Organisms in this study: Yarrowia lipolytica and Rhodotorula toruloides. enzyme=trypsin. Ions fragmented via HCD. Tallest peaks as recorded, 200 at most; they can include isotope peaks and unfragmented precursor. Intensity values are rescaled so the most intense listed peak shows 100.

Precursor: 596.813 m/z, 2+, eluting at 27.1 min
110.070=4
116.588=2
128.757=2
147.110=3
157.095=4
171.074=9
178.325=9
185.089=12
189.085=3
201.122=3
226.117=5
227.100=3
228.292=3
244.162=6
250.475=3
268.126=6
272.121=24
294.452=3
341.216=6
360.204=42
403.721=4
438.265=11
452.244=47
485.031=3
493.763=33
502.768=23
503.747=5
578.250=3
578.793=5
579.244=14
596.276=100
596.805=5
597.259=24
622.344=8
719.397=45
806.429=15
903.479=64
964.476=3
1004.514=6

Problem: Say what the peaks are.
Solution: 147.110 [y1] | 157.095 [internal PS-CO] | 171.074 [b2-H2O] | 185.089 [internal PS] | 189.085 [b2] | 244.162 [y2] | 272.121 [b3-H2O] | 341.216 [y3] | 360.204 [y7^2+] | 403.721 [y8^2+] | 438.265 [y4] | 452.244 [y9^2+] | 493.763 [y10-H2O^2+] | 502.768 [y10^2+] | 596.805 [parent^2+] | 622.344 [y6] | 719.397 [y7] | 806.429 [y8] | 903.479 [y9] | 1004.514 [y10]

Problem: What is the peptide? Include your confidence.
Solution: STTPSPPSPPPK (0.99)

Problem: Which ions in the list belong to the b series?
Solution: b2.

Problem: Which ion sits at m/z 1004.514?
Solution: Assignment for m/z 1004.514: y10, i.e. the last 10 residues (TPSPPSPPPK), charge 1+.

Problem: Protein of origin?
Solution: FAD-binding FR-type domain-containing protein (AAT19DRAFT_12471, A0A2T0AGB6, Rhodotorula toruloides), residues 62 to 73; it is shared, with other genes numbering 1.

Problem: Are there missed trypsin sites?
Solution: No site was missed.